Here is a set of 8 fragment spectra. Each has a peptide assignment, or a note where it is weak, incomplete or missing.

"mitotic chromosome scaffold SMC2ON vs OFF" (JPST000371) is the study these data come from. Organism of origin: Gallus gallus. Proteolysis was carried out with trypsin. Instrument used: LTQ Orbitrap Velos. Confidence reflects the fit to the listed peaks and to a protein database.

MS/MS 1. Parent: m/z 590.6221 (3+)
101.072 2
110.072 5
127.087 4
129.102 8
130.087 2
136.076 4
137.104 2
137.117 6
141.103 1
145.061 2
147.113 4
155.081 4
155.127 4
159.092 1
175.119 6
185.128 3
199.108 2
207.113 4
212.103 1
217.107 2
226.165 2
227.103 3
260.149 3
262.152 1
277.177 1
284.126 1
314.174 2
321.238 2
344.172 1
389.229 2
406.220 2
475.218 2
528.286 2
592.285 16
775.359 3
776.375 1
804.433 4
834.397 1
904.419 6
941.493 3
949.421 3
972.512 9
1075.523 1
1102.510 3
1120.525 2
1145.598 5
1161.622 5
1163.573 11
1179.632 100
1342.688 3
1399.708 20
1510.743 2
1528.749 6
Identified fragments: 185.128 [y1] | 321.238 [y2] | 804.433 [y7] | 941.493 [y8] | 1342.688 [y13] | 1399.708 [y14] | 1528.749 [y15] | 145.061 [b2] | 1510.743 [y15-18] | 110.072 [immonium H]
Sequence: SGPEGGSVSAHGPEAEK(+8.01)R(+10.01) 0.85
Modified residues: a heavy SILAC label on K17 and a heavy SILAC label on R18
Formula: C59[13C]12H114N18[15N]6O28
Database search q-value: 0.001

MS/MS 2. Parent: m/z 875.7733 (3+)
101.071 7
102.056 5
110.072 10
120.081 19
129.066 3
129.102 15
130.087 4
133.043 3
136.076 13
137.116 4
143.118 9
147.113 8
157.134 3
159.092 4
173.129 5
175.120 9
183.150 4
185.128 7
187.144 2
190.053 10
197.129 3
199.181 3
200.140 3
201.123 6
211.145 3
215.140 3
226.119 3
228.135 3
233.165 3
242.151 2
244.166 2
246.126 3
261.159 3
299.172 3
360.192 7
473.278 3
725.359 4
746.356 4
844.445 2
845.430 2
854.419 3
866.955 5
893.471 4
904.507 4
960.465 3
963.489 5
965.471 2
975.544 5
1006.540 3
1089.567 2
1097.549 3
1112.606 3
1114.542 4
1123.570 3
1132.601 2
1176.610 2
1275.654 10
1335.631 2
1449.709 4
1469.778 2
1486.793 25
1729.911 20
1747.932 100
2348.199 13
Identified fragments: 963.489 [y8] | 746.356 [y13^2] | 185.128 [b2] | 893.471 [b9] | 157.134 [a2] | 101.071 [immonium Q] | 102.056 [immonium E] | 110.072 [immonium H]
Sequence: ALR(+10.01)DVADAALQGVQDEHAALEQER(+10.01) 0.80

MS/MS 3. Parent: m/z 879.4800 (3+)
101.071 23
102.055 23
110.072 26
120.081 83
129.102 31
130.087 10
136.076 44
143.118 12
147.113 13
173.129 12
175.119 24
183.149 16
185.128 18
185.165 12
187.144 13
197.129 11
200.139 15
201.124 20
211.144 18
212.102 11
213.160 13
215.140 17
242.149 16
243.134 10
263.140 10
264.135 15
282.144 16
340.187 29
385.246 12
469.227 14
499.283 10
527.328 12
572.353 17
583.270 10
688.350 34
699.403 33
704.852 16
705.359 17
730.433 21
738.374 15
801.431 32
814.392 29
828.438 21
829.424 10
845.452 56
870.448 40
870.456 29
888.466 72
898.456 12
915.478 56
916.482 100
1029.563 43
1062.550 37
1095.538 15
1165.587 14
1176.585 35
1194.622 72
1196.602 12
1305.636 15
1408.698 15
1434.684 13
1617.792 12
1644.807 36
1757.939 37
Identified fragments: 175.119 [y1] | 572.353 [y6] | 730.433 [y8] | 845.452 [y9] | 916.482 [y10] | 1029.563 [y11] | 215.140 [b2] | 1095.538 [b10] | 1194.622 [b11] | 197.129 [b2-18] | 738.374 [b14-18^2] | 1165.587 [b24-18^2] | 187.144 [a2] | 102.055 [immonium E] | 110.072 [immonium H]
Sequence: LTALEMLHEGVPTTLIADSAAAAAIR selected as M+1 0.90
Modified residues: none
Formula: C115H195N31O37S
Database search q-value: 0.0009

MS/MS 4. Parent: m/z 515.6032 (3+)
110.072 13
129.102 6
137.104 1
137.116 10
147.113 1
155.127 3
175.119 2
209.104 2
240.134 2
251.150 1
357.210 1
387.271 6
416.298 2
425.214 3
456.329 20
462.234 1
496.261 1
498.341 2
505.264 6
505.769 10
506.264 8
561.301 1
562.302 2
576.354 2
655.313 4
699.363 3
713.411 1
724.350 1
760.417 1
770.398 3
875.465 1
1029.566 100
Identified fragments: 155.127 [y1] | 655.313 [y13^2] | 137.116 [y1-18]
Sequence: VK(+8.01)GSGK(+8.01)DEQEASSAK(+8.01) 0.55

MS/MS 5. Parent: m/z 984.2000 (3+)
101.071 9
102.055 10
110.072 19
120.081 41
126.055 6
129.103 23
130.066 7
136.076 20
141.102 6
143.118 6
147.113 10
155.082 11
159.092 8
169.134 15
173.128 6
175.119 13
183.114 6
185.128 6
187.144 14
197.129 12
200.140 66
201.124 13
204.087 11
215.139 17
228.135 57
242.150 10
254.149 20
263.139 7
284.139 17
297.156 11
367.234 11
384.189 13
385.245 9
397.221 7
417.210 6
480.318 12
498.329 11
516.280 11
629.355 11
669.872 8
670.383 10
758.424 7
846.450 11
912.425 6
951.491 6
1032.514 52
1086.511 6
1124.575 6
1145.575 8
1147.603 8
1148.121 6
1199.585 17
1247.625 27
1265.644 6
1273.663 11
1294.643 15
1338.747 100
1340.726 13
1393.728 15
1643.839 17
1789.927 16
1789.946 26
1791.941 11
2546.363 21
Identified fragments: 147.113 [y1] | 912.425 [y8] | 1124.575 [y10] | 1393.728 [y13] | 1789.946 [y16] | 2546.363 [y23] | 228.135 [b2] | 129.103 [y1-18] | 297.156 [b3-18] | 384.189 [b4-18] | 200.140 [a2] | 254.149 [internal PGV] | 397.221 [internal PWI] | 417.210 [internal PGVY] | 516.280 [internal PGVYV] | 101.071 [immonium Q] | 102.055 [immonium E] | 110.072 [immonium H] | 136.076 [immonium Y] | 159.092 [immonium W]
Sequence: NLSSPGVYVLQPWIVGLLVNHEQAEGK selected as M+3 0.90
Modified residues: none
Formula: C135H211N35O39
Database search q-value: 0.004

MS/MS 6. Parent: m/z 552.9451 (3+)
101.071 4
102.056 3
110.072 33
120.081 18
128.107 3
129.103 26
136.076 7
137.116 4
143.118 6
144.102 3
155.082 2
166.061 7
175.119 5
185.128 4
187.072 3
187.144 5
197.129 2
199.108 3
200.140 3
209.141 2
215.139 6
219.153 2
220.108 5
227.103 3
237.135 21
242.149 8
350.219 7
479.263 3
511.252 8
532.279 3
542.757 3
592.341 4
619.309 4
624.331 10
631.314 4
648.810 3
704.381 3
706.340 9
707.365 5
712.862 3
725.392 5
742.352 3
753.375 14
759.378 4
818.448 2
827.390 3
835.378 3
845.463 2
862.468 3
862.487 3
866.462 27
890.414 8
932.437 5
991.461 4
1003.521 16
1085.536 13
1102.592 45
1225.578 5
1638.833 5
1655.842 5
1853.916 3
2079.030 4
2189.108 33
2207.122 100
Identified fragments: 185.128 [y1] | 532.279 [y4] | 619.309 [y5] | 706.340 [y6] | 835.378 [y7] | 932.437 [y8] | 725.392 [b7] | 511.252 [b10-17^2] | 102.056 [immonium E] | 120.081 [immonium F]
Sequence: ASEK(+8.01)LTSPESSEFAR(+10.01) 0.80

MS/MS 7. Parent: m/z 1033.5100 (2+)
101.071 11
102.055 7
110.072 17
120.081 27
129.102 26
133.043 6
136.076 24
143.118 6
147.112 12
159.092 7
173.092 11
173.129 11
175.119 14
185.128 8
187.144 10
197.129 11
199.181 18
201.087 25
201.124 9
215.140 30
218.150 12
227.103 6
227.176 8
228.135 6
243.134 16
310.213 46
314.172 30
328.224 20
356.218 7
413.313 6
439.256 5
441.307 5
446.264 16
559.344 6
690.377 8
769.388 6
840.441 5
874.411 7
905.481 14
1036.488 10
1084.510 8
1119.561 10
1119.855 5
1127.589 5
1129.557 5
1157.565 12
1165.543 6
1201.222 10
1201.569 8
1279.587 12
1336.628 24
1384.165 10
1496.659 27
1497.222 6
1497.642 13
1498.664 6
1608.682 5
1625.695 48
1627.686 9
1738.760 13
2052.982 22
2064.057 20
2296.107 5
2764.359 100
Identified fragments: 147.112 [y1] | 218.150 [y2] | 446.264 [y4] | 559.344 [y5] | 690.377 [y6] | 905.481 [y8] | 1119.561 [y10] | 1279.587 [y11] | 1336.628 [y12] | 1496.659 [y13] | 1625.695 [y14] | 1738.760 [y15] | 215.140 [b2] | 328.224 [b3] | 441.307 [b4] | 129.102 [y1-18] | 201.124 [y2-17] | 1608.682 [y14-17] | 197.129 [b2-18] | 310.213 [b3-18] | 769.388 [b7-18] | 187.144 [a2] | 413.313 [a4] | 356.218 [internal IIE] | 102.055 [immonium E] | 133.043 [immonium C(cam)]
Sequence: LTIIEC(+57.02)GC(+57.02)DVNTMIDLAK 0.90
Modified residues: carbamidomethylation on C6 and carbamidomethylation on C8
Formula: C86H148N22O30S3

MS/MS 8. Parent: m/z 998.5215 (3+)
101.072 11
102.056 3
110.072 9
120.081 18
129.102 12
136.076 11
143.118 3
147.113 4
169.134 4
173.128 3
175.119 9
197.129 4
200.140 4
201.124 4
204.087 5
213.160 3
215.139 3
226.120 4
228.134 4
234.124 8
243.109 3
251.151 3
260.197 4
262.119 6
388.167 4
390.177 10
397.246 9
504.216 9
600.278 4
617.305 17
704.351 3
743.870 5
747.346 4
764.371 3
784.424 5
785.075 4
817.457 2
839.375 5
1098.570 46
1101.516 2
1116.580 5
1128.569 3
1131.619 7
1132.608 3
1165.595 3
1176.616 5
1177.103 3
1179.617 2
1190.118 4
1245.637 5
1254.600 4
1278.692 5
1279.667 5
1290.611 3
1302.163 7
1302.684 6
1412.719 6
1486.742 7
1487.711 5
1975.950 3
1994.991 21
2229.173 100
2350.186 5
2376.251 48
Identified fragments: 147.113 [y1] | 260.197 [y2] | 704.351 [y6] | 1098.570 [y10] | 1412.719 [y13] | 2229.173 [y21] | 2376.251 [y22] | 262.119 [b2] | 390.177 [b3] | 504.216 [b4] | 617.305 [b5] | 764.371 [b6] | 129.102 [y1-18] | 1179.617 [y22-18^2] | 600.278 [b5-17] | 747.346 [b6-17] | 234.124 [a2] | 173.128 [internal LS-28] | 197.129 [internal TL-18] | 200.140 [internal NI-28] | 201.124 [internal LS] | 215.139 [internal TL] | 228.134 [internal NI] | 243.109 [internal QN] | 251.151 [internal LH] | 101.072 [immonium Q] | 102.056 [immonium E] | 110.072 [immonium H] | 120.081 [immonium F]
Sequence: NFQNIFPPSATLHLSNIPPSIAEEDLK selected as M+1 0.90
Modified residues: none
Formula: C136H210N34O42
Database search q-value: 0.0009